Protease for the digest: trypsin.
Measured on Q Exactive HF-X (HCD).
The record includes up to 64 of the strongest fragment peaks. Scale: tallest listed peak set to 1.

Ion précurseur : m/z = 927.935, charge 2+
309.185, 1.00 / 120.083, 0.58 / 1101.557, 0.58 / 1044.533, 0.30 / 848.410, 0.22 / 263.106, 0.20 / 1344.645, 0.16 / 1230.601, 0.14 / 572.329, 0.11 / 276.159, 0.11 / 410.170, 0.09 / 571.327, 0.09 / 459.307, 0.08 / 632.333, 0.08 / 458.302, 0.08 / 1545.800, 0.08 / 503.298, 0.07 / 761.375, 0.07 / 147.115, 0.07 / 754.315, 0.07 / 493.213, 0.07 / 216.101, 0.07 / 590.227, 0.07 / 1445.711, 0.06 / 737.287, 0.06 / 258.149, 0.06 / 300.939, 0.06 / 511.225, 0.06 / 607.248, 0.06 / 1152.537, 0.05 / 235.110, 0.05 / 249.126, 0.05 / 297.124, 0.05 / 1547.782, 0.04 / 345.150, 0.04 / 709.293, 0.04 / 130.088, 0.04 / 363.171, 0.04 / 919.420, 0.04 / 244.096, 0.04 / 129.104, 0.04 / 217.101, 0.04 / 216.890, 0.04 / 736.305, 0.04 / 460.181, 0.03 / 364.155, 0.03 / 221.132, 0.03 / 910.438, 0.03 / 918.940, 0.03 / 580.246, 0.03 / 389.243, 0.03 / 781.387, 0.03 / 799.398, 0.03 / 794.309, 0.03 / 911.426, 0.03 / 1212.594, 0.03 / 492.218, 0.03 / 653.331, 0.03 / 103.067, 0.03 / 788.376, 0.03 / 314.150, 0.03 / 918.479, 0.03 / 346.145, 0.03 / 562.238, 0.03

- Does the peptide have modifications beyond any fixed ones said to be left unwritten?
  Modifications to report: none.

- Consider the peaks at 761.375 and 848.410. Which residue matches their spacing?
  A gap of 87.035 fits serine (S), residue mass 87.032.

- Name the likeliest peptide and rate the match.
  FDFTNEGPVSEENIEK
Confidence: 99%

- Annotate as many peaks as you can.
  - 120.083: immonium F
- 1101.557: y10
- 1044.533: y9
- 848.410: y7
- 263.106: b2
- 1344.645: y12
- 1230.601: y11
- 276.159: y2
- 632.333: y5
- 761.375: y6
- 147.115: y1
- 754.315: b6
- 493.213: b4-H2O
- 216.101: internal-TN
- 737.287: b6-NH3
- 258.149: y2-H2O
- 511.225: b4
- 235.110: a2
- 249.126: internal-FT
- 130.088: y1-NH3
- 363.171: internal-FTN
- 919.420: prec-NH3(2+)
- 244.096: internal-NE
- 129.104: y1-H2O
- 736.305: b6-H2O
- 364.155: internal-DFT
- 221.132: internal-FT-CO
- 389.243: y3
- 794.309: b7-NH3
- 1212.594: y11-H2O
- 492.218: internal-FTNE
- 788.376: y14-NH3(2+)
- 346.145: internal-DFT-H2O

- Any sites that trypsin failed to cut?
  Zero.